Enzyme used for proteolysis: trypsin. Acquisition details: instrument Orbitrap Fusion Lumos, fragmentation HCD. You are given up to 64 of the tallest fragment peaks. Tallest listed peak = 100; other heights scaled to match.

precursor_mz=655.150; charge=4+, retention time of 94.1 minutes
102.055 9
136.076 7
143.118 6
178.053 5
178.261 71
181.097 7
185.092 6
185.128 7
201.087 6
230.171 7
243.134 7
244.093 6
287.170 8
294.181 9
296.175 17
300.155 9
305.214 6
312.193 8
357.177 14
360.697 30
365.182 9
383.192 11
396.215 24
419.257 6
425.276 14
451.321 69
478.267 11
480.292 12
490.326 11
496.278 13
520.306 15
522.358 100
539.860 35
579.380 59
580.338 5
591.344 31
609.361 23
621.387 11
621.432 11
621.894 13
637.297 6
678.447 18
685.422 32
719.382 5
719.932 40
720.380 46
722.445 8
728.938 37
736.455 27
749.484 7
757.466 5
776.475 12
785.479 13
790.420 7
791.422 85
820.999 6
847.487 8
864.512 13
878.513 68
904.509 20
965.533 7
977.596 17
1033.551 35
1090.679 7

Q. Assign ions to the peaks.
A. y(2) = 522.36, y(1) = 451.32, b(10)^2+ = 878.51, y(3) = 579.38, b(7)-H2O^2+ = 719.93, b(7)^2+ = 728.94, b(4)^2+ = 539.86, b(6)^2+ = 685.42, y(4) = 678.45, y(7) = 977.60, b(8)^2+ = 785.48, b(5)^2+ iso1 = 621.89, y(7)-H2O^2+ = 480.29, b(8)-H2O^2+ = 776.48, b(3)^2+ = 490.33, b(5)^2+ = 621.39, IAD internal = 300.16, immonium E = 102.06, IA internal = 185.13, LE internal = 243.13, immonium Y = 136.08, y(5) = 749.48, b(9)^2+ = 821.00, intact tag = 305.21

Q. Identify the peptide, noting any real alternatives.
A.
  (+304.21)-K(+304.21)LEVYQSIADLAVGAK(+304.21) (99%)
Further peaks fit a co-eluting peptide: (+304.21)-NTAEALEPSPTLILQDVAK(+304.21), charge 4, m/z 655.38; its peaks: b(2) = 520.31, b(3) = 591.34, y(4) = 736.46, b(5) = 791.42, y(5) = 864.51, b(6) = 904.51, b(7) = 1033.55, y(7) = 1090.68